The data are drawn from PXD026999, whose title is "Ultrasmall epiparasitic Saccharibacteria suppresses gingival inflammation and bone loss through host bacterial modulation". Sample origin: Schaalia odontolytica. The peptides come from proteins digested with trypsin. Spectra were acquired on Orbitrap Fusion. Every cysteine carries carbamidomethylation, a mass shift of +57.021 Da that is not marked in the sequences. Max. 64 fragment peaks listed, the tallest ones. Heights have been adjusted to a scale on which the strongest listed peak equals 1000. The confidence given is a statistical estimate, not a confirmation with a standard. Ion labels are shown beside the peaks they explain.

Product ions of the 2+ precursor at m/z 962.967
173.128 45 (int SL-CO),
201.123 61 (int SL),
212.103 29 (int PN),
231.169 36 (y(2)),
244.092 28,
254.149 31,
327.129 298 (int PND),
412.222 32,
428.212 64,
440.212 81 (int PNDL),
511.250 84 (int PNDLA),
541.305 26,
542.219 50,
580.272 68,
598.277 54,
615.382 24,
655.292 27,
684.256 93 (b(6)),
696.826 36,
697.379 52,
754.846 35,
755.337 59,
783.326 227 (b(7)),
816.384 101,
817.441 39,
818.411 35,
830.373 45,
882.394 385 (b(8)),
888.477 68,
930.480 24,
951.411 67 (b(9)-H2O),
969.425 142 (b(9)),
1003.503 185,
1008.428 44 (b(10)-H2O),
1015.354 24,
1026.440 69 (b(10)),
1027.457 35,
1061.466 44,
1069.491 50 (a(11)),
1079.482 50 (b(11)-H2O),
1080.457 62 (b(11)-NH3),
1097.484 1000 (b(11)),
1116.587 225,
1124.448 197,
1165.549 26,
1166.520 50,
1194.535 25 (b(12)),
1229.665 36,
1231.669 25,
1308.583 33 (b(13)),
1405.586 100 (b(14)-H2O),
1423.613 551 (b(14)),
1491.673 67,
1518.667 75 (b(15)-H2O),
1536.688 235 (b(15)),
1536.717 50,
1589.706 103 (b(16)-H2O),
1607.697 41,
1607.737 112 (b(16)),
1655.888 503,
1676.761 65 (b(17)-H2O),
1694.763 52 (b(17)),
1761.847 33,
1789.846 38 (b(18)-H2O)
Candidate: NDTDTHVVSGAPNDLASLV (0.99)
Mods: none | Formula: C80H129N23O32 | Calculated monoisotopic mass: 1923.9174 Da | Matched intensity: 63% | Cleavages seen: 12 of 18 | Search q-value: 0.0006 | Stretches of unproven order: N1-H6, L18-V19